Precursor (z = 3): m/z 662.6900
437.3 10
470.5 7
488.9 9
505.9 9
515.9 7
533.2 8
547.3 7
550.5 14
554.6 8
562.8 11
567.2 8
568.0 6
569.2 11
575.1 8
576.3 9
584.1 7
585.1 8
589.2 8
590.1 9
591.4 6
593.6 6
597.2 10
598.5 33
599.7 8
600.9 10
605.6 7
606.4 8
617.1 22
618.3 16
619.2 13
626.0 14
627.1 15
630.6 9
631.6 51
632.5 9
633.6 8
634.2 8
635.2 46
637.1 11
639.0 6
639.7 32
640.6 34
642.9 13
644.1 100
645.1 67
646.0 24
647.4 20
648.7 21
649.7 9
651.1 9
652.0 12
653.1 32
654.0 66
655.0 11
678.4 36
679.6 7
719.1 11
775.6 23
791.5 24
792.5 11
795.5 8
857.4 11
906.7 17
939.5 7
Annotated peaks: y3 +YVR 437.3, y4 +I 550.5, y5 +Q 678.4, y6 +I 791.5, b9 939.5, b9++ 470.5, b10++ +A 505.9, b12++ +GQ 598.5, b14++ +IQ 719.1, b15++ +I 775.6, b17++ +YV 906.7, y6 isotope 792.5
Best match: AGFAHVQDLAGQIQIYVR, probability 0.90
Modifications: none
Calculated monoisotopic mass: 1985.0483 Da
Mass error: -0.1 ppm
Intensity explained: 19%
Bond coverage: 7 of 17

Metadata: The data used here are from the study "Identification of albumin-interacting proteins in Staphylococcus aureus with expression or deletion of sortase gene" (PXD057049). Species sampled: Staphylococcus aureus. The sample: genotype: wild type; treatment: albumin bait; extract: albumin pull-down. Protease: trypsin. The peptide ions were fragmented by CID; the mass spectrometer was LTQ Orbitrap Elite. Expect fragment mass errors of up to 0.5 m/z.